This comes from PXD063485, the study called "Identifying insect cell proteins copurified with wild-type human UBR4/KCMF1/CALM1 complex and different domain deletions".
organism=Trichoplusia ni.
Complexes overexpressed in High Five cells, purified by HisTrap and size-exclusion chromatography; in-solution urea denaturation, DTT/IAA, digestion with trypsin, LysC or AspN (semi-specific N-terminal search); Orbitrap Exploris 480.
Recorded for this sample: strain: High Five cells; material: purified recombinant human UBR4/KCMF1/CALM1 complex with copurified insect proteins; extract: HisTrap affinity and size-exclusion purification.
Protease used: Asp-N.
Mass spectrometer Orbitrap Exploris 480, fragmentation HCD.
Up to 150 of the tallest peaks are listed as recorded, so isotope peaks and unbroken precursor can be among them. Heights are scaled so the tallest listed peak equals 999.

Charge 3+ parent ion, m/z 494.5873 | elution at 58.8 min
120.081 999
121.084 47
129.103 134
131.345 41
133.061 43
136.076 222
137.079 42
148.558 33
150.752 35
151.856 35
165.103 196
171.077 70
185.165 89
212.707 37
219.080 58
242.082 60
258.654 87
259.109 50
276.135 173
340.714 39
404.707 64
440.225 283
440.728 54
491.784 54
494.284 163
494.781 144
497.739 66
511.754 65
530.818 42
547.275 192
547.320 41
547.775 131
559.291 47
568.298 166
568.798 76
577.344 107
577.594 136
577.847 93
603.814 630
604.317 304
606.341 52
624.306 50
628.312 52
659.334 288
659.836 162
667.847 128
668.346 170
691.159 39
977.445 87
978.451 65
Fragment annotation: y4++ at 258.654; y6++ +YE at 404.707; y7++ +A at 440.225; y8++ +D at 497.739; y9++ +V at 547.275; y10++ +I at 603.814; y11++ +Q at 667.847; b2 +FQ at 276.135; y5-NH3 at 628.312; y8-NH3 at 977.445; y11-NH3++ at 659.334; b2-NH3 at 259.109; imm F at 120.081; imm Y at 136.076; imm F iso1 at 121.084; imm Y iso1 at 137.079; y7++ iso1 at 440.728; y9++ iso1 at 547.775; y10++ iso1 at 604.317; y11-NH3++ iso1 at 659.836; y11++ iso1 at 668.346; y8-NH3 iso1 at 978.451
Plausible peptides:
1. FQIVDAYERRNA	0.99
Calculated mass: 1480.7423 Da; Mass error: -1.5 ppm; Explained intensity: 67%; Bonds covered: 7 of 11; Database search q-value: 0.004; Organism: Trichoplusia ni; Order not shown by the fragments: Y7-E8, R9-A12